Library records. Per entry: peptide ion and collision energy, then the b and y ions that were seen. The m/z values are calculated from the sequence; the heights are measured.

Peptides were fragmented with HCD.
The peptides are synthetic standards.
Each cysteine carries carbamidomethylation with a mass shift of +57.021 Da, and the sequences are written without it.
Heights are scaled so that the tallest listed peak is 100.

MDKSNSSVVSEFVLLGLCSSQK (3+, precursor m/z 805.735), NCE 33
147.11 12 y1
275.17 4 y2
362.20 11 y3
449.24 14 y4
609.27 20 y5
656.30 5 b12^2+
705.83 4 b13^2+
722.35 19 y6
779.37 100 y7
849.38 13 b8
892.46 34 y8
948.45 10 b9
1005.54 32 y9
1104.61 12 y10
1164.52 16 b11
1311.59 12 b12
1410.66 5 b13

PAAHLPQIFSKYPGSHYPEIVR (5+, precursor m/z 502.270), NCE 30
169.10 5 b2
175.12 10 y1
189.10 4 b4^2+
240.13 5 b3
245.64 3 b5^2+
274.19 4 y2
294.17 2 b6^2+
307.19 46 y5^2+
358.20 24 b7^2+
377.19 42 b4
385.54 23 y10^3+
387.27 14 y3
388.72 6 y6^2+
414.74 10 b8^2+
439.89 2 y11^3+
451.92 5 b12^3+
457.25 7 y7^2+
484.27 2 b13^3+
488.27 5 b9^2+
490.28 38 b5
500.76 6 y8^2+
503.27 8 b14^3+
511.60 1 y13^3+
516.31 15 y4
529.27 15 y9^2+
531.79 4 b10^2+
532.28 2 b15^3+
560.62 4 y14^3+
577.80 95 y10^2+
577.97 5 b16^3+
587.33 3 b6
595.84 3 b11^2+
598.32 4 y15^3+
613.37 100 y5
659.33 13 y11^2+
673.35 11 y17^3+
715.39 13 b7
723.38 4 y12^2+
766.90 5 y13^2+
776.43 17 y6
797.92 6 b15^2+
828.47 10 b8
840.43 5 y14^2+
896.97 2 y15^2+
913.49 2 y7
975.54 5 b9
1000.52 2 y8
1057.54 2 y9
1062.57 3 b10
1154.60 4 y10

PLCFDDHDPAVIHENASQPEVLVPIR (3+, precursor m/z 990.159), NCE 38
175.12 54 y1
211.14 56 b2
371.17 34 b3
385.26 55 y3
484.32 11 y4
500.70 15 b8^2+
584.74 23 b10^2+
597.41 18 y5
633.27 9 b5
634.27 7 b11^2+
696.48 26 y6
748.30 10 b6
823.87 8 b14^2+
825.52 9 y7
885.36 11 b7
922.57 100 y8
1000.38 47 b8
1050.63 13 y9
1137.66 37 y10
1168.47 14 b10
1208.70 15 y11
1267.54 19 b11
1322.74 35 y12
1380.63 14 b12
1451.79 32 y13
1588.84 20 y14

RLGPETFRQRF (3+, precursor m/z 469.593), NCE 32
166.09 80 y1
212.64 3 b4^2+
270.19 8 b2
277.16 4 b5^2+
303.68 2 y4^2+
322.19 12 y2
327.21 83 b3
377.21 7 y5^2+
401.22 5 b7^2+
424.27 3 b4
427.74 75 y6^2+
450.25 61 y3
479.27 18 b8^2+
540.78 12 y8^2+
543.30 15 b9^2+
553.31 100 b5
569.29 66 y9^2+
625.84 71 y10^2+
654.36 29 b6
801.43 7 b7

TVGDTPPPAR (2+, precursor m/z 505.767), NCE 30
175.12 9 y1
201.12 38 b2
258.14 5 b3
269.16 13 y5^2+
373.17 6 b4
440.26 7 y4
474.22 6 b5
537.31 60 y5
638.36 22 y6
753.39 5 y7
810.41 100 y8

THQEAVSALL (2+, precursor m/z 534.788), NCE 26
132.10 23 y1
239.11 2 b2
245.19 30 y2
284.13 1 b5^2+
316.22 8 y3
333.66 2 b6^2+
367.17 2 b3
377.18 8 b7^2+
403.26 3 y4
412.70 17 b8^2+
469.24 4 b9^2+
496.22 3 b4
567.25 12 b5
666.32 27 b6
753.35 16 b7
824.39 100 b8
937.47 33 b9

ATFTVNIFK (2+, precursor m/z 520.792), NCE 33
147.11 15 y1
173.09 34 b2
261.16 2 y4^2+
294.18 37 y2
361.22 2 y6^2+
407.27 12 y3
421.21 3 b4
434.75 5 y7^2+
520.28 3 b5
521.31 36 y4
620.38 52 y5
721.42 100 y6
868.49 86 y7
969.54 6 y8

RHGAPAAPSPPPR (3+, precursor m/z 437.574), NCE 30
175.12 16 y1
211.62 6 b4^2+
233.64 62 y4^2+
260.14 17 b5^2+
272.17 6 y2
295.66 33 b6^2+
325.68 31 y6^2+
331.18 12 b7^2+
369.22 23 y3
422.23 46 b4
423.22 7 b9^2+
466.28 100 y4
519.28 9 b5
553.31 44 y5
590.32 53 b6
650.36 69 y6
661.35 81 b7
721.40 2 y7
845.44 3 b9

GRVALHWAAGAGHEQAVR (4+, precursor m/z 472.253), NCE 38
175.12 100 y1
317.69 26 b6^2+
345.22 24 y3
370.20 33 y6^2+
384.24 18 b4
398.71 19 y7^2+
410.73 24 b7^2+
434.23 18 y8^2+
446.25 14 b8^2+
462.74 14 y9^2+
473.28 51 y4
481.77 13 b9^2+
497.32 85 b5
498.25 27 y10^2+
510.28 29 b10^2+
533.77 20 y11^2+
574.31 26 b12^2+
602.33 63 y5
634.38 81 b6
739.38 17 y6
796.41 30 y7
924.46 24 y9
995.50 16 y10

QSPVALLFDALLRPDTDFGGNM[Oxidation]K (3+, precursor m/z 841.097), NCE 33
147.11 6 y1
216.10 100 b2
294.15 9 y2
313.15 8 b3
408.19 5 y3
483.26 6 b5
522.23 9 y5
669.30 22 y6
775.89 23 y14^2+
833.40 18 y15^2+
906.93 41 y16^2+
963.47 51 y17^2+
1020.02 22 y18^2+
1055.54 57 y19^2+
1057.55 6 b20^2+
1097.46 13 y10
1105.07 12 y20^2+
1153.60 61 y21^2+
1253.56 8 y11
1479.73 6 y13

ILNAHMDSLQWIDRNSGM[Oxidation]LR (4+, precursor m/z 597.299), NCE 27
227.18 23 b2
425.22 6 y7^2+
482.74 14 y8^2+
539.28 42 y9^2+
579.29 29 y5
632.31 87 b16^3+
632.32 87 y10^2+
655.32 8 b11^2+
658.98 24 y16^3+
696.35 45 y11^2+
720.67 97 y18^3+
752.89 7 y12^2+
758.37 100 y19^3+
796.40 19 y13^2+
853.92 13 y14^2+
882.41 26 b8
919.44 22 y15^2+
995.50 10 b9

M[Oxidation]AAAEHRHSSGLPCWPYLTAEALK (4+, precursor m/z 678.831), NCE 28
147.11 5 y1
219.08 2 b2
260.20 3 y2
331.23 2 y3
503.28 53 y9^2+
531.31 4 y5
569.92 3 b15^3+
576.25 3 b11^2+
596.32 7 y10^2+
632.36 21 y6
632.80 52 b12^2+
676.34 10 y11^2+
681.32 5 b13^2+
745.45 29 y7
761.34 100 b14^2+
783.36 3 b7
854.38 41 b15^2+
908.51 18 y8
984.44 4 b17^2+
1005.56 61 y9
1264.59 4 b12